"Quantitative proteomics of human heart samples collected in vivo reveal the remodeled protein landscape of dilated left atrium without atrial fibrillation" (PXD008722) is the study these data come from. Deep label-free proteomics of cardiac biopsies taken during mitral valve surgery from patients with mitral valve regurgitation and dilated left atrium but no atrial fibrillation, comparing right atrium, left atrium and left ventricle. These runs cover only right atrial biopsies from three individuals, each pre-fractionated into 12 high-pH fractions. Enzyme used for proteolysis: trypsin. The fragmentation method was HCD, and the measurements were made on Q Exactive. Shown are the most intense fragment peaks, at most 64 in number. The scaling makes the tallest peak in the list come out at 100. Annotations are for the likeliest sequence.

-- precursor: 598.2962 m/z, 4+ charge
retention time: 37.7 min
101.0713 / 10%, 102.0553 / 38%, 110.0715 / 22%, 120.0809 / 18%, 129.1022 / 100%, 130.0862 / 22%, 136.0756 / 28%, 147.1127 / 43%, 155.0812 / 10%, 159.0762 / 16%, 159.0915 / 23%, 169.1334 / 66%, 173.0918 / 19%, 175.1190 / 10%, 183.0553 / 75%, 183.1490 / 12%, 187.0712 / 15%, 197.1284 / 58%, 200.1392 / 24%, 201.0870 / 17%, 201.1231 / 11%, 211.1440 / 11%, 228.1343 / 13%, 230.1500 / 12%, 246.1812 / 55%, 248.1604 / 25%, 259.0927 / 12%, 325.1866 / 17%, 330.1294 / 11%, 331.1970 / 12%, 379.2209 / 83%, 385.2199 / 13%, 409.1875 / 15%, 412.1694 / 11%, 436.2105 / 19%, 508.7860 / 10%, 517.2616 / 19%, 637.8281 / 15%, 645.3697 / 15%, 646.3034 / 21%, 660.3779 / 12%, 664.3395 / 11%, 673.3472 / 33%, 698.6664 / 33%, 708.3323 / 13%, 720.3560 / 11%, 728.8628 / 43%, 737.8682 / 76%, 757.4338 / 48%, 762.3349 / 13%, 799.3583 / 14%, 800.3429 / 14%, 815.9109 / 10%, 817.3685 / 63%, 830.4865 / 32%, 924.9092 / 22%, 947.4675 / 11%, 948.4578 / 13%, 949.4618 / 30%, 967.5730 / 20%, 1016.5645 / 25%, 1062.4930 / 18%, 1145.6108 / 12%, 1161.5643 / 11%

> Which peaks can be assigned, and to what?
y1	147.1127
y2	248.1604
y3	385.2199
y5	645.3697
y7	830.4865
y8	1016.5645
y8++	508.7860
y9	1145.6108
y10++	637.8281
y11++	673.3472
y12++	737.8682
y14++	815.9109
b2	230.1500
b3	331.1970
b5	517.2616
b6	646.3034
b8	817.3685
b8++	409.1875
y1-H2O	129.1022
y1-NH3	130.0862
y11-H2O++	664.3395
y12-H2O++	728.8628
b8-H2O	799.3583
b8-NH3	800.3429
internal EAE	330.1294
imm E	102.0553
imm H	110.0715
imm F	120.0809
imm W	159.0915

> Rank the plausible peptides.
1. KTTGEENGVEAEEWGKFLHTK	0.99

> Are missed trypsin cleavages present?
2; cleavage was missed after K1 and K16.

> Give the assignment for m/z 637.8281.
Identity of m/z 637.8281: y10++ - the last 10 residues (EEWGKFLHTK), charge 2+.

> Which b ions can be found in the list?
b2, b3, b5, b6 and b8.